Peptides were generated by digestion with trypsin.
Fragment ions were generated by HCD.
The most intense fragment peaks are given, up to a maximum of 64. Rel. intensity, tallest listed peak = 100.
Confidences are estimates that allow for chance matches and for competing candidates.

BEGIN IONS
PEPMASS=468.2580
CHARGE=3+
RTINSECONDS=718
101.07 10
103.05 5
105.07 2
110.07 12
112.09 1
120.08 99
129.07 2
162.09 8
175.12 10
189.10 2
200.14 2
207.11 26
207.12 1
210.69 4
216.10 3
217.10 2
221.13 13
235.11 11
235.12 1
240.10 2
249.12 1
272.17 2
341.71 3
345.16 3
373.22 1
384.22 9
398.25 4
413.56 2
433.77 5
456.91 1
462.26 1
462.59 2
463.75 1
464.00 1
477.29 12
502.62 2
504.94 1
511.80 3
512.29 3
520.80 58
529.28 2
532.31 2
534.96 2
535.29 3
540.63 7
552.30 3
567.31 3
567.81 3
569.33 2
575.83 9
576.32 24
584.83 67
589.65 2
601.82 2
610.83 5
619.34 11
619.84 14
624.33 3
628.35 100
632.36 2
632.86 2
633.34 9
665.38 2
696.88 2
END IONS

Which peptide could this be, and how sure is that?
FSQSSALITHRR
Confidence: 0.99

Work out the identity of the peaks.
mz,ion
101.07,Imm-Q
110.07,Imm-H
112.09,Imm-R-NH3
120.08,Imm-F
175.12,y1
207.11,a2
216.10,int SQ
217.10,b2-H2O
235.11,b2
341.71,y5++
345.16,b3-H2O
398.25,y6++
433.77,y7++
462.26,precursor-H2O+++
462.59,precursor-H2O+++ iso1
477.29,y8++
511.80,y9-H2O++
512.29,y9-NH3++
520.80,y9++
552.30,y4-NH3
569.33,y4
575.83,y10-H2O++
576.32,y10-NH3++
584.83,y10++
619.34,y11-H2O++
619.84,y11-NH3++
628.35,y11++
665.38,y5-NH3

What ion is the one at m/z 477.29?
The signal at m/z 477.29 corresponds to y8++, namely the last 8 residues (SALITHRR), charge 2+.

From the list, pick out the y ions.
y1, y4, y5, y6, y7, y8, y9, y10 and y11.